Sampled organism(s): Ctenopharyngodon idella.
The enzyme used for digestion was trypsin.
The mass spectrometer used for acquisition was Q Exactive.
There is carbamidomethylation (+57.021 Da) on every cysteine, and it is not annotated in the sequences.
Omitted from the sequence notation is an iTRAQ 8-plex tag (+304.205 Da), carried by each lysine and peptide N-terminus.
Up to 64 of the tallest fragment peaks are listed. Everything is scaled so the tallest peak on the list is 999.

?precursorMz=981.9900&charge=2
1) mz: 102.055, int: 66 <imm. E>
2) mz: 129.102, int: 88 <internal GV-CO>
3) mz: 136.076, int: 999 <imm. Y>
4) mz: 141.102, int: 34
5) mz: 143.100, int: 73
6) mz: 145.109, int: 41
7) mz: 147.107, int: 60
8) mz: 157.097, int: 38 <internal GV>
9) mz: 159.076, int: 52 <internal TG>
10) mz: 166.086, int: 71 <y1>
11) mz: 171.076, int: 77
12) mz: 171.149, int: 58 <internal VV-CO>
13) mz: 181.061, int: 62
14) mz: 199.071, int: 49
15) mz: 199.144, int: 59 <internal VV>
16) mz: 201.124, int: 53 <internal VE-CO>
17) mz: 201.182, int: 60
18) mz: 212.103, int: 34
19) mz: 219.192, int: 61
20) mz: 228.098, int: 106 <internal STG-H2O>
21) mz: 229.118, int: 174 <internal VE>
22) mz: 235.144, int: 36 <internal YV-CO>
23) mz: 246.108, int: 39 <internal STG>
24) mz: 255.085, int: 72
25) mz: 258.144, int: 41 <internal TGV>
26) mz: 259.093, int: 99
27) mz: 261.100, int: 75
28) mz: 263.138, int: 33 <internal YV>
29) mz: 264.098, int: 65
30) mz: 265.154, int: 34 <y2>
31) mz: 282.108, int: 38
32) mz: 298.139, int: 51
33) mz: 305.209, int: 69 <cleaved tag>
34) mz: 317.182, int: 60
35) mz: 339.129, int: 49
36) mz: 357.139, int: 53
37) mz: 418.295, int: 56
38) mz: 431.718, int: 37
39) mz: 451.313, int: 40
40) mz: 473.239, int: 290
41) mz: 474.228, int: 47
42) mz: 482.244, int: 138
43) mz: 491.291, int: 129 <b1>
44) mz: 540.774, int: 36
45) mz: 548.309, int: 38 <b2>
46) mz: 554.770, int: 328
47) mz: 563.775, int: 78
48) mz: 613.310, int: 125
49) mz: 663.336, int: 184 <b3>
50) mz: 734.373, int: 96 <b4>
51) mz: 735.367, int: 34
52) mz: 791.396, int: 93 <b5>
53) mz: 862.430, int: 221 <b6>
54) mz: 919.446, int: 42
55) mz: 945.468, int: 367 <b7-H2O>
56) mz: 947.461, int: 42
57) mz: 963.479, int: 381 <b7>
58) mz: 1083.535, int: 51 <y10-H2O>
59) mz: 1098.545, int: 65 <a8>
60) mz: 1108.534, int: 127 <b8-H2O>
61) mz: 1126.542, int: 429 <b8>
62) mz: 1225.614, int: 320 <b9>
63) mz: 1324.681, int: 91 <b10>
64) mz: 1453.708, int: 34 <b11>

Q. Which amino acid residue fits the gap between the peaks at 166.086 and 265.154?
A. The spacing comes out at 99.068. That corresponds to valine (V), residue mass 99.068.

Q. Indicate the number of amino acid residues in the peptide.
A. 16 residues long.

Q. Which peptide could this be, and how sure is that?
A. WGDAGATYVVESTGVF - firm, 99%

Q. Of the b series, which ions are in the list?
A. b1, b2, b3, b4, b5, b6, b7, b8, b9, b10 and b11.

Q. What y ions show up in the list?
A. y1 and y2.

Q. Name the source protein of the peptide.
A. glyceraldehyde-3-phosphate dehydrogenase (phosphorylating) (GAPDH, K9J9Z6), residues 54 to 69.